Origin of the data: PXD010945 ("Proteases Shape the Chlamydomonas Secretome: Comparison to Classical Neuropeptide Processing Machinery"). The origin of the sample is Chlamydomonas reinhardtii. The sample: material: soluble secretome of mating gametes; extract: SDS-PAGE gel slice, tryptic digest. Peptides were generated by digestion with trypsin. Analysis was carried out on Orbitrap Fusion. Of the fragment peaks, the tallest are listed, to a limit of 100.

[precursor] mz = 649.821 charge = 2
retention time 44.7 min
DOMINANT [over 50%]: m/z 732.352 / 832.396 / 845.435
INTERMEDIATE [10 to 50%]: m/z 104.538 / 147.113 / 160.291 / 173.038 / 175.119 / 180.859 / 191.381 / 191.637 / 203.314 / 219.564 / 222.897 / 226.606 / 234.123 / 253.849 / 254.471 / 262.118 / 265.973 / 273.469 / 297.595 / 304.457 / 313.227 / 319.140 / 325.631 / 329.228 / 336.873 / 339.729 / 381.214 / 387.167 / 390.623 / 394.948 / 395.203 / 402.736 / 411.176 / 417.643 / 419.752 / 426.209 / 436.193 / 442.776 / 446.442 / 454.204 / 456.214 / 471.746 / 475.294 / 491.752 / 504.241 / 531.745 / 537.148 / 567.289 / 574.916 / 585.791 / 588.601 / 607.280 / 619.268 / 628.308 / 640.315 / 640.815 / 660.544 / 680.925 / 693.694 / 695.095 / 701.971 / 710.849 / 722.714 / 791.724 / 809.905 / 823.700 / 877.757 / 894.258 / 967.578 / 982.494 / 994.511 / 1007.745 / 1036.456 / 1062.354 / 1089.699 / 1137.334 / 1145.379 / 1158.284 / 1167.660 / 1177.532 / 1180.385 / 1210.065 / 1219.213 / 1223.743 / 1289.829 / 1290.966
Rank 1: GASTHILDEAER [secure, 99%]
PTMs: none | Elemental formula: C53H87N17O21 | Bond coverage: 7 of 11 | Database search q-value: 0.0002 | Source protein: CCT-beta (CHLRE_09g416750v5, A0A2K3DG23) | Residues: 373-384 | Observed mass: 1297.627 Da | Order taken from the database: G1-A2, S3-T4, E9-E11
What each peak is: y_1 = 175.12, a_5 = 426.21, b_5-H2O = 436.19, b_5 = 454.20, y_8^2+ = 491.75, y_4 = 504.24, b_6 = 567.29, y_10^2+ = 585.79, y_5 = 619.27, p-H2O^2+ = 640.82, y_6 = 732.35, y_7 = 845.44, y_8 = 982.49